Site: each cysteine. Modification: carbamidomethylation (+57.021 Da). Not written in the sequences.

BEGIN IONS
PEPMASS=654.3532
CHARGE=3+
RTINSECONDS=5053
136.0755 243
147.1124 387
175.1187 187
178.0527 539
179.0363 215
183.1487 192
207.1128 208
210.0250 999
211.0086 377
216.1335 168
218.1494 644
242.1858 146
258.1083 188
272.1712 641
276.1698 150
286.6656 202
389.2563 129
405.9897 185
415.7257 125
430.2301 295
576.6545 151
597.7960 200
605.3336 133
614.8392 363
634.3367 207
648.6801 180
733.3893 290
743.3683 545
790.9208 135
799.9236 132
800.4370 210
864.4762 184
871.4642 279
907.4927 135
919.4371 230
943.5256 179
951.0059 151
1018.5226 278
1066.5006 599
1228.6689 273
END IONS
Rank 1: FSKEQLPIFKAQNPDAK (firm)
Precursor mass error: -2.1 ppm
Explained intensity: 47%
Bond coverage: 10 of 16
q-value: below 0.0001
Protein match: Transcription factor A, mitochondrial (TFAM, Q00059)
Residues: 60-76
Protein's organism: Homo sapiens
Fragment ions:
  147.11 y1
  218.15 y2
  430.23 y4
  743.37 y7
  871.46 y8
  1018.52 y9
  1228.67 y11
  614.84 y11²⁺
  799.92 y14²⁺
  907.49 y16²⁺
  605.33 y16³⁺
  733.39 b6
  415.73 b7²⁺
  943.53 b8
  790.92 y14-H2O²⁺
  207.11 a2
  648.68 precursor-NH3³⁺
  216.13 int. SK
  258.11 int. EQ
  276.17 int. FK
  389.26 int. IFK

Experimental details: The study covers Homo sapiens and Mus musculus. Cleaved with trypsin. Data were collected on Q Exactive.